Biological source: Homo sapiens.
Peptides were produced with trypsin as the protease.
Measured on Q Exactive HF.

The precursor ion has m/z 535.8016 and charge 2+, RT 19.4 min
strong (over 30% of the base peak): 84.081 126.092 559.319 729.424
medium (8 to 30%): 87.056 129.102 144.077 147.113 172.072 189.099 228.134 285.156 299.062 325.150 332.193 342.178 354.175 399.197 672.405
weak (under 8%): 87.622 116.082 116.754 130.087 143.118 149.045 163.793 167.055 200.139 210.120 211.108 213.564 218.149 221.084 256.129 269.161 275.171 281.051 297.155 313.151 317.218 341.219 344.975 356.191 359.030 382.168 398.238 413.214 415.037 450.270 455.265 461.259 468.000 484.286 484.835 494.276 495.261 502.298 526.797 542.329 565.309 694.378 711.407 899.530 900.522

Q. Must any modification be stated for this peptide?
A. Yes, the peptide is modified: acetylation on K8.

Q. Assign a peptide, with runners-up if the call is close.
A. GNVQIQNK[Acetyl]K - 98%

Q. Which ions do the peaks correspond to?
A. 126.092 imm(K(ac)-NH3); 559.319 y4+; 84.081 imm(K-NH3); 144.077 a2+; 342.178 internal NVQ; 172.072 b2+; 672.405 y5+; 87.056 imm(N); 129.102 y1-H2O+; 399.197 b4+; 147.113 y1+; 899.530 y7+; 143.118 imm(K(ac)); 450.270 y7++; 341.219 internal VQI; 130.087 y1-NH3+; 413.214 internal QNK[Acetyl]; 382.168 b4-NH3+; 455.265 internal NVQI; 526.797 parent-H2O++; 494.276 b5-H2O+; 495.261 b5-NH3+; 356.191 internal IQN; 317.218 y2+

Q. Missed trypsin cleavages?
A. No missed cleavages.

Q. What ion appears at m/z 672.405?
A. m/z: 672.405 | Ion: y5+ | Description: the last 5 residues (IQNKK), charge 1+